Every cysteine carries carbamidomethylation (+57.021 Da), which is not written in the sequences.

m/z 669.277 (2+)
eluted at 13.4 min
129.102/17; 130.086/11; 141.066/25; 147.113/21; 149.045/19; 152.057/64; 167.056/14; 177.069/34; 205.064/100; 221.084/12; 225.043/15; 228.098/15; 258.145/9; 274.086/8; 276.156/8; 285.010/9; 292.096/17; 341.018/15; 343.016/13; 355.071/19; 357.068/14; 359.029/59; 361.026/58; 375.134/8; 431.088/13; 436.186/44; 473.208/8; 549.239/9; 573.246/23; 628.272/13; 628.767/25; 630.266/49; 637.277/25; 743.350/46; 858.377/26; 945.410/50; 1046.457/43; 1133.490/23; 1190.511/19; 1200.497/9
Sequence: M(+15.99)GSTSDLGHCEK [0.99]
Explained intensity: 62% | Bond coverage: 11 of 11 | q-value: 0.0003 | Protein match: Bifunctional phosphoribosylaminoimidazole carboxylase/phosphoribosylaminoimidazole succinocarboxamide synthetase (PAICS, P22234) | Residues: 272-283 | Species: Homo sapiens | Precursor neutral mass: 1336.539 Da | Stretches of unproven order: none
Interpreted peaks: y1 147.113 | y2 276.156 | y3 436.186 | y4 573.246 | y5 630.266 | y6 743.350 | y7 858.377 | y8 945.410 | y8++ 473.208 | y9 1046.457 | y10 1133.490 | y11 1190.511 | b2 205.064 | b3 292.096 | y1-H2O 129.102 | y1-NH3 130.086 | y2-H2O 258.145 | b2-CH4SO 141.066 | b3-CH4SO 228.098 | b3-H2O 274.086 | b4-H2O 375.134 | a2 177.069 | parent-CH4SO++ 637.277

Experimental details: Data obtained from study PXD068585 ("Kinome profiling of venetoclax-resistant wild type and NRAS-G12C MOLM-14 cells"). The origin of the sample is Homo sapiens. Sample conditions: strain: MOLM-14; material: cells; genotype: NRAS G12C; extract: multiplexed kinase inhibitor bead enrichment. Cleavage enzyme: trypsin. The instrument was Q Exactive HF, and the fragmentation method was HCD.